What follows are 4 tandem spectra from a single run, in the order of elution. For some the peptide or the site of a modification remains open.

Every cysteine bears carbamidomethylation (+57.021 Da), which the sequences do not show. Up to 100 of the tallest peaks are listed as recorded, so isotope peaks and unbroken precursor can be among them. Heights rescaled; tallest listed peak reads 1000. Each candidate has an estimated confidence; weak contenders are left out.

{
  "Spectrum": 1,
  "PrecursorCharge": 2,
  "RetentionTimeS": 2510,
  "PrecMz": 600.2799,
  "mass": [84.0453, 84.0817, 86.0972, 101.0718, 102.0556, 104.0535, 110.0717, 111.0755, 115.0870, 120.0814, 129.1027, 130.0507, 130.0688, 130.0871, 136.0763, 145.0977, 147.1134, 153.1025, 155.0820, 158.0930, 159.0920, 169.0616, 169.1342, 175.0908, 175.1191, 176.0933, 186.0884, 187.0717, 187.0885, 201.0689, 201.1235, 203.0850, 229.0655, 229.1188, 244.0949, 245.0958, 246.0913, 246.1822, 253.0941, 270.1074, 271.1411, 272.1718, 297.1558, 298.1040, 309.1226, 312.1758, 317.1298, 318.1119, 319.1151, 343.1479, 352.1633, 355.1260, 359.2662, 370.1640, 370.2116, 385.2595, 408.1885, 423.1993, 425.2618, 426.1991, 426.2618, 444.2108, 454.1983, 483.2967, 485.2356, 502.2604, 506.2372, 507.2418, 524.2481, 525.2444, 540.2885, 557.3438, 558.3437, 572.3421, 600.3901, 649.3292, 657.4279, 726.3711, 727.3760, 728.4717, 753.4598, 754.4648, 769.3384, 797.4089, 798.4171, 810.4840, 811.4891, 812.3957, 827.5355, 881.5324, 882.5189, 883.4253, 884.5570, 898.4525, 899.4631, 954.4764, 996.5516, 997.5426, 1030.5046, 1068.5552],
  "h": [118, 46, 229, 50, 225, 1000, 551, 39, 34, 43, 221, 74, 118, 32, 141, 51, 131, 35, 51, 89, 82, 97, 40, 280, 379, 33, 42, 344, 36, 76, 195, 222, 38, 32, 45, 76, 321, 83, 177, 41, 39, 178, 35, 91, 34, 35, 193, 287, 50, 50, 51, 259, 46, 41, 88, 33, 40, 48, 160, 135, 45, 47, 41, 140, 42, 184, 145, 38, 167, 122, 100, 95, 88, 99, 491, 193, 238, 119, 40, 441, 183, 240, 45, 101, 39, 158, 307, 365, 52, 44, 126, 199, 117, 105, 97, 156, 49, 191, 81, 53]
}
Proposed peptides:
* MNAAYFPTER | 99%
Elemental formula: C53H78N14O16S
Calculated monoisotopic mass: 1198.5441 Da
Share of listed intensity explained: 28%
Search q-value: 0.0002
Order taken from the database: M1-N2, P7-E9
Peak identities: 84.05 -> imm(E-H2O); 102.06 -> imm(E); 104.05 -> imm(M); 120.08 -> imm(F); 136.08 -> imm(Y); 158.09 -> y1-NH3; 175.12 -> y1; 229.07 -> b2-NH3; 246.09 -> b2; 317.13 -> b3; 485.24 -> y4-NH3; 502.26 -> y4; 649.33 -> y5; 812.40 -> y6; 883.43 -> y7; 954.48 -> y8
Probably co-isolated: HDVATPM[Oxidation]MTAWDLHR [z=3] - 253.09 -> b2; 312.18 -> y2; 352.16 -> b3; 423.20 -> b4; 425.26 -> y3; 524.25 -> b5; 540.29 -> y4; 726.37 -> y5; 797.41 -> y6; 898.45 -> y7

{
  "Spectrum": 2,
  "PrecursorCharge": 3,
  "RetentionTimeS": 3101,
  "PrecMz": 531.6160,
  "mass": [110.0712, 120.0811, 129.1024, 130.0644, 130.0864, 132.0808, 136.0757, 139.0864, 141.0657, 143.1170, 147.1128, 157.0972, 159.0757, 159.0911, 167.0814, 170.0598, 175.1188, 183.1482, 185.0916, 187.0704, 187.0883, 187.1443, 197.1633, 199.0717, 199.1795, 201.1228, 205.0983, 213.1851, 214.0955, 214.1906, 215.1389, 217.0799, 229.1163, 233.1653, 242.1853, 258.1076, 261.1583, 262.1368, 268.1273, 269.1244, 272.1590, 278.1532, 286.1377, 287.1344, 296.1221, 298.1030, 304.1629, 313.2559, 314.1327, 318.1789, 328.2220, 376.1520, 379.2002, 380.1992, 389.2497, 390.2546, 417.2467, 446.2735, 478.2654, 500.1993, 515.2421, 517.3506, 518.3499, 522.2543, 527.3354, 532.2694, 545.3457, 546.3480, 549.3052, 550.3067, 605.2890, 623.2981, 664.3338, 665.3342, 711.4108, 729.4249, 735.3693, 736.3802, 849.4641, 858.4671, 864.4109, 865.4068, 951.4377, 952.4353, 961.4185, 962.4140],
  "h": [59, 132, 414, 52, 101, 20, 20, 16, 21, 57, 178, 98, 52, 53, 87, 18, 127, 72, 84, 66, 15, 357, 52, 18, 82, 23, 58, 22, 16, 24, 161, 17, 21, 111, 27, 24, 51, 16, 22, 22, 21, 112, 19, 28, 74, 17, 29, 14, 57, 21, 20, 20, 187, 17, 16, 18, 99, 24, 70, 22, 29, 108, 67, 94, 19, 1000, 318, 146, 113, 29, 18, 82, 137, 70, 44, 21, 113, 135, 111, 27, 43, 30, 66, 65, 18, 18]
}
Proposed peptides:
* KIFGVPSEADAVTMK | 99%
Elemental formula: C71H117N17O22S
Calculated monoisotopic mass: 1591.8280 Da
Share of listed intensity explained: 46%
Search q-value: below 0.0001
Order taken from the database: K1-I2
Peak identities: 120.08 -> imm(F); 129.10 -> y1-H2O; 130.09 -> y1-NH3; 147.11 -> y1; 214.19 -> a2; 242.19 -> b2; 258.11 -> internal ADA; 272.16 -> internal AVT; 278.15 -> y2; 286.14 -> internal DAV; 296.12 -> internal PSE-H2O; 304.16 -> internal FGV; 314.13 -> internal PSE; 318.18 -> internal IFG; 379.20 -> y3; 389.25 -> b3; 417.25 -> internal IFGV; 446.27 -> b4; 478.27 -> y4; 500.20 -> internal PSEAD; 517.35 -> a5; 518.35 -> a5 M+1; 527.34 -> b5-H2O; 545.35 -> b5; 546.35 -> b5 M+1; 549.31 -> y5; 550.31 -> y5 M+1; 664.33 -> y6; 665.33 -> y6 M+1; 711.41 -> b7-H2O; 729.42 -> b7; 735.37 -> y7; 858.47 -> b8; 864.41 -> y8; 865.41 -> y8 M+1; 951.44 -> y9; 952.44 -> y9 M+1
Probably co-isolated: TLIITPYDK [z=2] - 215.14 -> b2; 262.14 -> y2; 328.22 -> b3; 522.25 -> y4; 623.30 -> y5; 736.38 -> y6; 849.46 -> y7

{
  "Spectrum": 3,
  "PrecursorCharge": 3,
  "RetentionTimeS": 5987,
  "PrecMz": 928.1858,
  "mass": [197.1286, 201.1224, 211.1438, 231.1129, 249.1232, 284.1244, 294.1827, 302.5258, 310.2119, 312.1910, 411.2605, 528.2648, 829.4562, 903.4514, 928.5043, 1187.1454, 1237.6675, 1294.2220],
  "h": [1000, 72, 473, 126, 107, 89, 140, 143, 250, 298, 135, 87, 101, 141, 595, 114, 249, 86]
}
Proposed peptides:
* VPLTTDTTALLGSLQVLRPEVTSQSR | 60%
Peak identities: 197.13 -> b2; 201.12 -> internal SL; 211.14 -> internal PL; 294.18 -> internal PLT-H2O; 310.21 -> b3; 312.19 -> internal PLT; 411.26 -> b4; 528.26 -> internal PLTTD; 903.45 -> y8

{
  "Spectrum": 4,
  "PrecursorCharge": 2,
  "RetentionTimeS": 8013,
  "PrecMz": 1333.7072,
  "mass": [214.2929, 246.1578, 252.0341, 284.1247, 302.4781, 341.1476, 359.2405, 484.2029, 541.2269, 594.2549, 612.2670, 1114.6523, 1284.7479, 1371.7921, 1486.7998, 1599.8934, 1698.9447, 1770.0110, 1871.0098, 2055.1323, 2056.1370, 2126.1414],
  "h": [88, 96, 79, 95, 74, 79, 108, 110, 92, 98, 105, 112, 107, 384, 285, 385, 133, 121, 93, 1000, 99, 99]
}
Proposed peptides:
* AGPGEEAPSTAVLDSGIEEGILTLIAR | 90%
Elemental formula: C115H192N30O42
Calculated monoisotopic mass: 2665.3810 Da
Share of listed intensity explained: 91%
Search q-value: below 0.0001
Order taken from the database: A1-E6, P8-T10, G16-I17, E18-L24, A26-R27
Peak identities: 246.16 -> y2; 284.12 -> internal PGE; 341.15 -> internal GPGE; 359.24 -> y3; 484.20 -> internal PGEEA; 541.23 -> b6; 594.25 -> b7-H2O; 612.27 -> b7; 1114.65 -> y10; 1284.75 -> y12; 1371.79 -> y13; 1486.80 -> y14; 1599.89 -> y15; 1698.94 -> y16; 1770.01 -> y17; 2055.13 -> y20; 2056.14 -> y20 M+1; 2126.14 -> y21

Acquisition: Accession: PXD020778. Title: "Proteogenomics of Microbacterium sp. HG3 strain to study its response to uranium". Sample from Microbacterium sp. Experimental condition: strain: HG3. The proteins were cleaved with trypsin. The measurements were made on Q Exactive HF.